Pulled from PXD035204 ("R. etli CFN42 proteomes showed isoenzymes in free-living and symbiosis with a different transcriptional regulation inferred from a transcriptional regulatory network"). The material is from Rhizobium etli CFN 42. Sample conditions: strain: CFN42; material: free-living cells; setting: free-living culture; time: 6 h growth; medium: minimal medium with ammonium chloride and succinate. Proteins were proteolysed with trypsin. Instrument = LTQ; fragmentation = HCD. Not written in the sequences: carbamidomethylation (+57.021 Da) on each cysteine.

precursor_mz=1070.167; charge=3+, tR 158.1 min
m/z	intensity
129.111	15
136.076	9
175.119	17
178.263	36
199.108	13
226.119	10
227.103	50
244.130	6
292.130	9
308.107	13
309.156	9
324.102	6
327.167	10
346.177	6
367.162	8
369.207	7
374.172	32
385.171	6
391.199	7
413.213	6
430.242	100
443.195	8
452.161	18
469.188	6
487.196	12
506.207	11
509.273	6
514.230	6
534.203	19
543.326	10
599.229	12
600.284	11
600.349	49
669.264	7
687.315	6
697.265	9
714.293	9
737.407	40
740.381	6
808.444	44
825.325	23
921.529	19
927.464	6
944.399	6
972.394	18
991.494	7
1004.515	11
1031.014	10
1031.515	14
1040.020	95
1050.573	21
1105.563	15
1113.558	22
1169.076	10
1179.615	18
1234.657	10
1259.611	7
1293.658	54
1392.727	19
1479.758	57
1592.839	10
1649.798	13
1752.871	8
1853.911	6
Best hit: SAPEFCYQFPGATCISVNEEIAHGIPSAR
Conf.: 0.99
Alternatives: -
Mods: only the fixed ones
Intensity explained: 82%
Bond coverage: 19 of 28
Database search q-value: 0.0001
Species: Rhizobium etli
Precursor neutral mass: 3207.479 Da
Order not fixed by the main ion series: S1-E4, F5-Q8, G11-A12, P26-A28
Annotation:
129.111	15	?
136.076	9	imm. Y
175.119	17	y1+
178.263	36	?
199.108	13	PE-CO internal
226.119	10	PGA internal
227.103	50	PE internal
244.130	6	?
292.130	9	YQ internal
308.107	13	FC internal
309.156	9	?
324.102	6	CY internal
327.167	10	PGAT internal
346.177	6	?
367.162	8	b4-H2O+
369.207	7	y7++
374.172	32	PEF internal
385.171	6	b4+
391.199	7	?
413.213	6	y4-NH3+
430.242	100	y4+
443.195	8	?
452.161	18	CYQ internal
469.188	6	?
487.196	12	PGATC internal
506.207	11	?
509.273	6	?
514.230	6	b5-H2O+
534.203	19	PEFC internal
543.326	10	y5+
599.229	12	FCYQ internal
600.284	11	PGATCI internal
600.349	49	y6+
669.264	7	?
687.315	6	?
697.265	9	PEFCY internal
714.293	9	?
737.407	40	y7+
740.381	6	y14++
808.444	44	y8+
825.325	23	PEFCYQ internal
921.529	19	y9+
927.464	6	y17++
944.399	6	?
972.394	18	?
991.494	7	y19++
1004.515	11	?
1031.014	10	y20-H2O++
1031.515	14	y20-NH3++
1040.020	95	y20++
1050.573	21	y10+
1105.563	15	?
1113.558	22	y21++
1169.076	10	y22-NH3++
1179.615	18	y11+
1234.657	10	?
1259.611	7	?
1293.658	54	y12+
1392.727	19	y13+
1479.758	57	y14+
1592.839	10	y15+
1649.798	13	?
1752.871	8	y16+
1853.911	6	y17+